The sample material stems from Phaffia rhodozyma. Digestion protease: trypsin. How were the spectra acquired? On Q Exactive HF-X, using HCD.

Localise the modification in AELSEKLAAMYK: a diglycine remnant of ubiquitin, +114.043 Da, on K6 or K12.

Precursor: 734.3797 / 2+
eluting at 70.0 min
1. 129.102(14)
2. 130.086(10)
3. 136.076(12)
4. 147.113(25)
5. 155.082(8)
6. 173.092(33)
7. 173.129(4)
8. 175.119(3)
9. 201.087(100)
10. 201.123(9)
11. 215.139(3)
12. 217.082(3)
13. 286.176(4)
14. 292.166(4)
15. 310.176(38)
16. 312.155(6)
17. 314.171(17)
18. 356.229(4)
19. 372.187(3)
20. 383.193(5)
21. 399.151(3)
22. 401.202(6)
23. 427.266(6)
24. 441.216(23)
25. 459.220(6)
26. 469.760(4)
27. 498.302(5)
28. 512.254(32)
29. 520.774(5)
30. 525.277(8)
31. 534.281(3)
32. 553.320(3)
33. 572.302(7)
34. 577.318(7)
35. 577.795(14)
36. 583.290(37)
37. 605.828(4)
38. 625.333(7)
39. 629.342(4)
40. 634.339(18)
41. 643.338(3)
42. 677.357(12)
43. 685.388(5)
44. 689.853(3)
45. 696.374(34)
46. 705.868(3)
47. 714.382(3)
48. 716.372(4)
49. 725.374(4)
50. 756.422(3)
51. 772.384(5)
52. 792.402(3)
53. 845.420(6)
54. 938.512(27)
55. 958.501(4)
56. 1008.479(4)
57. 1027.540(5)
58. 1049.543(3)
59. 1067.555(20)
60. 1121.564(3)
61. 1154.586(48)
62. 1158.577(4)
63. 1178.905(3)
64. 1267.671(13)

Ion(s) y2 at 310.176, y5 at 583.290 and y6 at 696.374: match for K6, no match for K12. The modification resides on K6; written in full, AELSEK[GG]LAAMYK.

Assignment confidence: 0.99
Annotated peaks:
y1 147.113
y2 310.176
y3 441.216
y4 512.254
y5 583.290
y6 696.374
y7 938.512
y7²⁺ 469.760
y8 1067.555
y8²⁺ 534.281
y9 1154.586
y9²⁺ 577.795
y10 1267.671
y10²⁺ 634.339
b2 201.087
b3 314.171
b4 401.202
b6 772.384
b9 1027.540
b10 1158.577
y1-H2O 129.102
y1-NH3 130.086
y2-H2O 292.166
y8-H2O 1049.543
y8-H2O²⁺ 525.277
y10-H2O²⁺ 625.333
y11-H2O²⁺ 689.853
b4-H2O 383.193
a2 173.092
a3 286.176
parent-H2O²⁺ 725.374
int. LS-CO 173.129
int. LS 201.123
int. SE 217.082
int. K[GG]L 356.229
int. EK[GG] 372.187
int. K[GG]LA 427.266
int. SEK[GG] 459.220
int. K[GG]LAA 498.302
int. LSEK[GG] 572.302
immonium Y 136.076